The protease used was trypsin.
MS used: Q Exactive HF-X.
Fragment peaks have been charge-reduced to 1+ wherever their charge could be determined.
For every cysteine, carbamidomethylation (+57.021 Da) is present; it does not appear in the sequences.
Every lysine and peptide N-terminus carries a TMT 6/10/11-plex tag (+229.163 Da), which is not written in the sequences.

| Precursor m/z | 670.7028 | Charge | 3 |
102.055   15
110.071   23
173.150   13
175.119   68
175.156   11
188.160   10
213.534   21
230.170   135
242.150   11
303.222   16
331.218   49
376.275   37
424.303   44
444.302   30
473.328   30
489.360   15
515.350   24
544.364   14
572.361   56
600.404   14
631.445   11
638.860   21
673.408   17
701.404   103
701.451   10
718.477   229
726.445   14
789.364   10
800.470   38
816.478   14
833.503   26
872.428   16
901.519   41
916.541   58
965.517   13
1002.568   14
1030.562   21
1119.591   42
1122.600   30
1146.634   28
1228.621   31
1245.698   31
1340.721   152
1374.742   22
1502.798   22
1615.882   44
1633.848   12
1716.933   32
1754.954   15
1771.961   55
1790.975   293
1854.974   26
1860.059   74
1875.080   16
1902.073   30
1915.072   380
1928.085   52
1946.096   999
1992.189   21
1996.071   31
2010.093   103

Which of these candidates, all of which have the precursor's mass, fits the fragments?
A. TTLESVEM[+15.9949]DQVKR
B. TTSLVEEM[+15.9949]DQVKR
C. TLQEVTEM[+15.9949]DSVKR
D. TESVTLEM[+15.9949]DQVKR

Option C. Per candidate, the matched b and y ions number 3 for A, 3 for B, 11 for C and 3 for D.

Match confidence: confident, 99%
Ions assigned:
102.055  imm(E)
175.119  y1
230.170  cleaved tag
303.222  a1
331.218  b1
444.302  b2
515.350  y2-17
544.364  a3
572.361  b3
631.445  y3
673.408  a4
701.404  b4
701.451  y4-17
718.477  y4
800.470  b5
816.478  y5-17
833.503  y5
901.519  b6
916.541  y6-64
1002.568  a7
1030.562  b7
1146.634  y8-64
1228.621  b9-64
1245.698  y9-64
1374.742  y10-64
1502.798  y11-64
1615.882  y12-64
2010.093  precursor